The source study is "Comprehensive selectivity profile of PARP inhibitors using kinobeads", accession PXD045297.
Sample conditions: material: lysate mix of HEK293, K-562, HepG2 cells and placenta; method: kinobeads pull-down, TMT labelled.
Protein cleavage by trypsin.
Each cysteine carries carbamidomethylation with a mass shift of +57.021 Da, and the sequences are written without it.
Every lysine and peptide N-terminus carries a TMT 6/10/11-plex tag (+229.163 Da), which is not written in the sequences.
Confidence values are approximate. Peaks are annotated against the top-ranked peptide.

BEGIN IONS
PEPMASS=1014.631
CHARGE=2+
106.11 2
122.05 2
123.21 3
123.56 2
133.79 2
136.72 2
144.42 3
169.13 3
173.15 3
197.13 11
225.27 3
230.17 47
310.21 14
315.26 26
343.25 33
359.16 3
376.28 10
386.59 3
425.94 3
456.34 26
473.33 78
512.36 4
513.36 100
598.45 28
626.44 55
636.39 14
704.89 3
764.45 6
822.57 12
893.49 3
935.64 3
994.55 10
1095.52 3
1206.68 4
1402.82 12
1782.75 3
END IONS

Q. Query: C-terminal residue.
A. Lysine [K].

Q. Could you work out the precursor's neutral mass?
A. The value is 2027.247 Da, the product of (m/z − 1.00728) and 2.

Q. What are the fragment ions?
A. 376.28: y(1) +K | 473.33: y(2) +P | 636.39: y(3) +Y | 764.45: y(4) +Q | 893.49: y(5) +E | 994.55: y(6) +T | 1206.68: y(8) +IV | 1402.82: y(10) +PV | 343.25: b(1) +I | 456.34: b(2) +L | 513.36: b(3) +G | 626.44: b(4) +I | 822.57: b(6) +PV | 315.26: a(1) | 598.45: a(4) | 169.13: internal-PV-28 | 197.13: internal-PV | 310.21: internal-IPV | 359.16: internal-TEQ | 230.17: intact tag

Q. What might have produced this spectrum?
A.
* ILGIPVIVTEQYPK 99%

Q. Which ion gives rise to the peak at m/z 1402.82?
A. m/z 1402.82 = y(10); the last 10 residues (PVIVTEQYPK), charge 1+.

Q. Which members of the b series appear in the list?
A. b1, b2, b3, b4 and b6.